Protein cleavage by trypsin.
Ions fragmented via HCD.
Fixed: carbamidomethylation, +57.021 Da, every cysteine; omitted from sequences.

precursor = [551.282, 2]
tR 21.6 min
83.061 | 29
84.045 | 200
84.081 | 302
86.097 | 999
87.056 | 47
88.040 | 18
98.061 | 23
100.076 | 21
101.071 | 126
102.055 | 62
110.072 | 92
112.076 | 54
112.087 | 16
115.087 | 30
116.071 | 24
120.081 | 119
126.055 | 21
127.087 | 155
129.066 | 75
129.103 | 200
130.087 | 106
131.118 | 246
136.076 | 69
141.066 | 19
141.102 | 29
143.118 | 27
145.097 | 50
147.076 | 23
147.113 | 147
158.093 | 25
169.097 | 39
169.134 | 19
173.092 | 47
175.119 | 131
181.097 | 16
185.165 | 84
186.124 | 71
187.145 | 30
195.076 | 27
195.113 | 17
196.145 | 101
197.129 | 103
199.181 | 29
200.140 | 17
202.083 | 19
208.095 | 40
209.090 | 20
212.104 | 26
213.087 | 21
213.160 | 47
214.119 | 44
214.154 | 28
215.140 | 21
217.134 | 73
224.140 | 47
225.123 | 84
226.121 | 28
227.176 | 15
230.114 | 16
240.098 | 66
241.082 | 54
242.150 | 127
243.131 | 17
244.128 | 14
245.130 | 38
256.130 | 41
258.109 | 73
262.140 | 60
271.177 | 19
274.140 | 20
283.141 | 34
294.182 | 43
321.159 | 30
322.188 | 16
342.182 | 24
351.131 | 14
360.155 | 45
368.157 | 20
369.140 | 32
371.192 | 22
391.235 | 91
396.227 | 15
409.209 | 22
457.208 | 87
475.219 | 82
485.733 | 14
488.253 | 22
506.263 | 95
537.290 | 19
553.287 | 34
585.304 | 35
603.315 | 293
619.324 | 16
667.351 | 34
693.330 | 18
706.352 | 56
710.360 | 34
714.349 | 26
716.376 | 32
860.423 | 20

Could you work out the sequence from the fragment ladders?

The 2+ precursor at m/z 551.282 corresponds to a neutral mass of 1100.549 Da.

Reading from the C-terminal end, the y series starts at water plus a proton (19.018):
y1 147.113: +128.095 = K
y2 262.140: +115.027 = D
y3 409.209: +147.069 = F
y4 506.263: +97.054 = P
y5 603.315: +97.052 = P
y7 860.423: +257.108 = a gap that fits A + W, or E + Q (order open)
End of the y ladder to MH+: 241.13 = a gap that fits L/I + Q (order open)

b ladder, starting at 1.007 for a proton, read from the N-terminus:
b2 242.150: +241.143 = a gap that fits L/I + Q (order open)
b3 371.192: +129.042 = E

Given the precursor mass, the b ion at 371.192 and the y ion at 603.315 break bonds that are 128.06 apart: Q

Partial sequence: [241.143]EQPPFDK.

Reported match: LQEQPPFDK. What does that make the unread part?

LQ accounts for the 241.143 gap (calc. 241.143).
The peptide's calculated mass is 1100.550 Da.

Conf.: 99%
Annotated peaks:
86.097 → L/I immonium
84.081 → K-NH3 immonium
603.315 → y5
84.045 → E-H2O immonium
129.103 → y1-H2O
147.113 → y1
242.150 → b2
101.071 → Q immonium
120.081 → F immonium
130.087 → y1-NH3
506.263 → y4
457.208 → internal-PPFD
225.123 → b2-NH3
102.055 → E immonium
262.140 → y2
224.140 → b2-H2O
360.155 → internal-PFD
585.304 → y5-H2O
214.154 → a2
714.349 → y6-NH3
342.182 → internal-PPF
371.192 → b3
488.253 → y4-H2O
409.209 → y3
860.423 → y7
88.040 → D immonium
244.128 → y2-H2O
485.733 → y8-H2O²⁺